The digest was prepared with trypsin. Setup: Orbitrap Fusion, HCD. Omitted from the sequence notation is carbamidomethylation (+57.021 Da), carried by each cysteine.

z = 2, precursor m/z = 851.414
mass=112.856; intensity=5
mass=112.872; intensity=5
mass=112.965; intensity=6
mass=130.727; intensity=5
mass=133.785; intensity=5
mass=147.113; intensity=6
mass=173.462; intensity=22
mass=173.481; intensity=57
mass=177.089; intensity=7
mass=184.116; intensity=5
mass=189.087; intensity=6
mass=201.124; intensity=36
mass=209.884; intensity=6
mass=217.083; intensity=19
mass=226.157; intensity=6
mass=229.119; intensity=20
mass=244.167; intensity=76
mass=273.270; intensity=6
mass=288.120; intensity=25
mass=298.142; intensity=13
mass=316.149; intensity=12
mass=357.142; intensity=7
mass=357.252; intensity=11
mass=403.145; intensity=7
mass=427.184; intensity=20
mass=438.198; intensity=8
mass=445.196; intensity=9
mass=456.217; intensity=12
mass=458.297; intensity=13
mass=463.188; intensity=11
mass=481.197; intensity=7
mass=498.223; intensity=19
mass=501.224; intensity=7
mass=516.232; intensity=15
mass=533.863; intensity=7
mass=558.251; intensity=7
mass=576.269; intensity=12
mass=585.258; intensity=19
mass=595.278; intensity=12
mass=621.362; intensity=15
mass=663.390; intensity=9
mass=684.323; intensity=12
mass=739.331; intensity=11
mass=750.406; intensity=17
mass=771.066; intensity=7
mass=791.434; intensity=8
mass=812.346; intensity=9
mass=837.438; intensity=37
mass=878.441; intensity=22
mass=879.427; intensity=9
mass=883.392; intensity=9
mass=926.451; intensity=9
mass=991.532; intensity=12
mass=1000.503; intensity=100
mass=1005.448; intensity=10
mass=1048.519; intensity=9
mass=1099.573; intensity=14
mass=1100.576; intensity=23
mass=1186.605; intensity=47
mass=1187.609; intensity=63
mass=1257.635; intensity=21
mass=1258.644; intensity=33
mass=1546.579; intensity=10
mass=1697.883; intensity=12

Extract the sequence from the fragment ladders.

Precursor m/z = 851.414, charge = 2+, neutral mass = 1700.813 Da.

Stepping through the y ions from the C-terminus, beginning from water plus a proton (19.018):
y1 147.113: +128.095 = K
y2 244.167: +97.054 = P
y3 357.252: +113.085 = L/I
y4 458.297: +101.045 = T
y5 621.362: +163.065 = Y
y6 750.406: +129.044 = E
y7 837.438: +87.032 = S
y8 1000.503: +163.065 = Y
y9 1099.573: +99.070 = V
y10 1186.605: +87.032 = S
y11 1257.635: +71.030 = A
From the end of the y ladder to the whole peptide (MH+): 444.19 = unidentified residues

From the N-terminus, the b series, with one proton (1.007) as its origin:
b2 229.119: +228.112 = a gap that may be D + L/I, or E + V, or M + P (this step gives no order)
b3 316.149: +87.030 = S
b4 445.196: +129.047 = E
b5 516.232: +71.036 = A

Putting the steps together: [gap 228.112]SEASVYSEYTLPK. This is not a full sequence. Leu and Ile weigh the same, so both are written L.

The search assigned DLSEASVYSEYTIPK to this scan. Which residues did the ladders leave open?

228.112 = DL (calculated 228.111)
The whole peptide comes to 1700.814 Da, against 1700.813 measured.

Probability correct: 99%
Peak annotations: y8 = 1000.503; y2 = 244.167; y10 iso1 = 1187.609; y10 = 1186.605; y7 = 837.438; a2 = 201.124; SEA internal = 288.120; y11 = 1257.635; b4-H2O = 427.184; b2 = 229.119; b6-H2O = 585.258; SE internal = 217.083; b5-H2O = 498.223; y6 = 750.406; b5 = 516.232; y5 = 621.362; y9 = 1099.573; b3-H2O = 298.142; y4 = 458.297; b7-H2O = 684.323; b3 = 316.149; y3 = 357.252; b4 = 445.196; SEYT internal = 481.197; y1 = 147.113; SE-CO internal = 189.087; y2-H2O = 226.157